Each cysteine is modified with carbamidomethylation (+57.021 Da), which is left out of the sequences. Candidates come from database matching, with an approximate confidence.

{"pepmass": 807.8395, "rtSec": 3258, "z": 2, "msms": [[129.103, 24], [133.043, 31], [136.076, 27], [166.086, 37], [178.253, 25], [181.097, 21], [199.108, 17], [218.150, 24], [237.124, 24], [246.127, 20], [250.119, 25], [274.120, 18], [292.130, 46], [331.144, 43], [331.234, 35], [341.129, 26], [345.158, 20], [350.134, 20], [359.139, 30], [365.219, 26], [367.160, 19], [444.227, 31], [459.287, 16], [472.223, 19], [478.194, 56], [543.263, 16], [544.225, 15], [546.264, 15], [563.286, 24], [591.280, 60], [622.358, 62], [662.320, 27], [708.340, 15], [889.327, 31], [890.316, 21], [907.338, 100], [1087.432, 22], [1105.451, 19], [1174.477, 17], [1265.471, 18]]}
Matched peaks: 166.086 y1 | 237.124 y2 | 708.340 y6 | 907.338 b8 | 1105.451 b10 | 1265.471 b11 | 889.327 b8-H2O | 890.316 b8-NH3 | 1087.432 b10-H2O | 544.225 b10-H2O^2 | 341.129 internal PTC-H2O | 345.158 internal CLA | 359.139 internal PTC | 472.223 internal PTCL | 543.263 internal PTCLA | 133.043 Imm-C(cam)
Top hit: KNCGECGTPTCLAF, probability 0.90
Mods: only the fixed ones | Molecular formula: C65H103N19O23S3 | Mass error: +0.5 ppm | Matched intensity: 39% | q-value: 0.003 | Order taken from the database: K1-T8, P9-T10

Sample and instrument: Sample: Moorella thermoacetica ATCC 39073. Conditions of this sample: strain: ATCC 39073. Peptides were generated by digestion with trypsin. Fragment spectra were generated by HCD and measured on Orbitrap Fusion Lumos.